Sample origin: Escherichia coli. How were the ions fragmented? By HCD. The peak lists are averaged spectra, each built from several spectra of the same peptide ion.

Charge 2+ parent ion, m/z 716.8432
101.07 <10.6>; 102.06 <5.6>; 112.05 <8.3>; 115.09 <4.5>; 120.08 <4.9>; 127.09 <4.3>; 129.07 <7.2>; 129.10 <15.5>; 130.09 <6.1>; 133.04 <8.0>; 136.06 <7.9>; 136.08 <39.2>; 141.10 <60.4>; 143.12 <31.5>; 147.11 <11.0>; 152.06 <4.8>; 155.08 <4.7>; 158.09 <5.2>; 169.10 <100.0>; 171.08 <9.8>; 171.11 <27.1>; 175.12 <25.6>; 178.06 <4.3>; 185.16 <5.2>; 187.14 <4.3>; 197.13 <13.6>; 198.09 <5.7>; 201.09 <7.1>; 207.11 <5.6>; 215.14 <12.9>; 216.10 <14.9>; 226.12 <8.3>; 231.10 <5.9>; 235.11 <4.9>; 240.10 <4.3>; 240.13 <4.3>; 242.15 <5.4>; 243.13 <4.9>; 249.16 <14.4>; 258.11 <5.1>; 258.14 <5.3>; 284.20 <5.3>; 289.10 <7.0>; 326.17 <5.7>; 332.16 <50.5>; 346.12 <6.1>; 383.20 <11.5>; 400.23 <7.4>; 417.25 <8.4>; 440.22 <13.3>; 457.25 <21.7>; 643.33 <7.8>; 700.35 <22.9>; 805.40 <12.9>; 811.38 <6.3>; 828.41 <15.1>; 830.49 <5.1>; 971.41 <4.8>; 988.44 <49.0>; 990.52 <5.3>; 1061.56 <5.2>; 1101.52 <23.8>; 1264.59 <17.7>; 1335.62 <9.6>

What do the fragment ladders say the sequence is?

Precursor record: m/z 716.8432 | charge 2+ | neutral mass 1431.672 Da.

y ladder (C-terminus first), start = water + proton (19.018):
y1 175.12: +156.10 = R
y3 400.23: +225.11 = tentatively P + Q, order unknown
y4 457.25: +57.02 = G
y5 643.33: +186.08 = W
y6 700.35: +57.02 = G
y7 828.41: +128.06 = Q
y(n) 988.44: +160.03 = tentatively C + G, order unknown
y(n) 1101.52: +113.08 = L/I
y(n) 1264.59: +163.07 = Y
y(n) 1335.62: +71.03 = A
Remainder from the last y ion to MH+: 97.06 = P

Reading the b ions from the N-terminus, with a proton (1.007) as the start:
b2 169.10: +168.09 = tentatively A + P, order unknown
b3 332.16: +163.06 = Y

From these steps alone: PAYL<gap 160.03>QGWG<gap 225.11>R. Read L as L or I.

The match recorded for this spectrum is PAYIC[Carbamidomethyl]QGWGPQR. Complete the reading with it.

160.03: C[Carbamidomethyl], 160.031 by calculation
225.11: PQ, 225.111 by calculation
The peptide's calculated mass is 1431.672 Da.

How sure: 0.99
What each peak is: 101.07 imm Q | 127.09 int GP-CO | 133.04 imm C(cam) | 136.08 imm Y | 141.10 a2 | 155.08 int GP | 158.09 y1-NH3 | 169.10 b2 | 175.12 y1 | 207.11 int AY-CO | 226.12 int PQ | 235.11 int AY | 289.10 int C[Carbamidomethyl]Q | 332.16 b3 | 346.12 int C[Carbamidomethyl]QG | 383.20 y3-NH3 | 400.23 y3 | 440.22 y4-NH3 | 457.25 y4 | 643.33 y5 | 700.35 y6 | 811.38 y7-NH3 | 828.41 y7 | 971.41 y8-NH3 | 988.44 y8 | 1101.52 y9 | 1264.59 y10 | 1335.62 y11